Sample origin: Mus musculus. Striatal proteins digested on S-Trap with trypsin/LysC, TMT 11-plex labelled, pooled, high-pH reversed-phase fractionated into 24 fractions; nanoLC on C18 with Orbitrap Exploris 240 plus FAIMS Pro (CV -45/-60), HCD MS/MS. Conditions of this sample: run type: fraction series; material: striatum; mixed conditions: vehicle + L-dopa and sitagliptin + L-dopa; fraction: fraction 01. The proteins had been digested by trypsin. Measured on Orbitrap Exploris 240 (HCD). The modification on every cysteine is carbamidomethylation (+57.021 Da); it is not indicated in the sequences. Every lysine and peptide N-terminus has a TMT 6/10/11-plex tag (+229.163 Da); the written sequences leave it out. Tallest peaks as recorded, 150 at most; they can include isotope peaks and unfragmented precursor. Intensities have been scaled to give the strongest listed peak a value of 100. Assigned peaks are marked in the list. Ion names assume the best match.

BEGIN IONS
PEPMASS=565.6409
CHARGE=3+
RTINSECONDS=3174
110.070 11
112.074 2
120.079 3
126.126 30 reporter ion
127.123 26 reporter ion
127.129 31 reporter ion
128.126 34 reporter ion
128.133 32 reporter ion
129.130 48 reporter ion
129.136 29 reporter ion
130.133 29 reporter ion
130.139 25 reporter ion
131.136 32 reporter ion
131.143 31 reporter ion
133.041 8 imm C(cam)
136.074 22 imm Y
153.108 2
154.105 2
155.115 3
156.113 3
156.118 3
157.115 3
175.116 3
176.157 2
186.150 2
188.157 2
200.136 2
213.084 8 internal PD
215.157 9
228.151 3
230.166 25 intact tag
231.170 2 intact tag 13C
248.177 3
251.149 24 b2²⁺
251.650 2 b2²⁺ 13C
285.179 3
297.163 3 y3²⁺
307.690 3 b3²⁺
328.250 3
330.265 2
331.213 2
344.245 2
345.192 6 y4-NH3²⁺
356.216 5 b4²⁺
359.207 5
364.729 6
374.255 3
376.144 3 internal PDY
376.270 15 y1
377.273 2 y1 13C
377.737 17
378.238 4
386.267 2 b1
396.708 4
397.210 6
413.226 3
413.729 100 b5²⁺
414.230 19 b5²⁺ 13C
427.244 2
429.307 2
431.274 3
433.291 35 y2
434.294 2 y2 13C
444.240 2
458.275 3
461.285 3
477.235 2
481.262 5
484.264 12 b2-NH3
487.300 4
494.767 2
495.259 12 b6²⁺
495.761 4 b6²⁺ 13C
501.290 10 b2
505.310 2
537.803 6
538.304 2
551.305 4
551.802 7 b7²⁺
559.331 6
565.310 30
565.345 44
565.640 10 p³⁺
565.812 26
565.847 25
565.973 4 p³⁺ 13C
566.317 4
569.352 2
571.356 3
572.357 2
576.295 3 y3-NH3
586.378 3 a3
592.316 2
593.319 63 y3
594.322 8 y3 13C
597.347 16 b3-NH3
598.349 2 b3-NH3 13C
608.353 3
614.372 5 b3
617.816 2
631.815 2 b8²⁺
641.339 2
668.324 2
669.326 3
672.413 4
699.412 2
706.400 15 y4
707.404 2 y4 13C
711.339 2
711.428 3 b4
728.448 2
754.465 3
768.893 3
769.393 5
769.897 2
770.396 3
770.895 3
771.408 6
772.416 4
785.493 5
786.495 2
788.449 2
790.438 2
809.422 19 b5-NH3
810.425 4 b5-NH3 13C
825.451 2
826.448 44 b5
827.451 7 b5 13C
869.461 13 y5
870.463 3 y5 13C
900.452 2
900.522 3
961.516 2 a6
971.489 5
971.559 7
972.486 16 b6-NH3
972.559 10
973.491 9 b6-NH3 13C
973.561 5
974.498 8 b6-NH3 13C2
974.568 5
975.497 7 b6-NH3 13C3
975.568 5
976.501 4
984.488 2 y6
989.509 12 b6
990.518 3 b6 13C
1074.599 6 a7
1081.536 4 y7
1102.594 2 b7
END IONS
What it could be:
1. RDIPDYLCGK (confidence 0.99)
PTMs: only the fixed ones; Chemical formula: C69[13C]8H125N17[15N]2O21S; Intensity explained: 70%; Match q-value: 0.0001; Observed mass: 1693.901 Da; Order taken from the database: none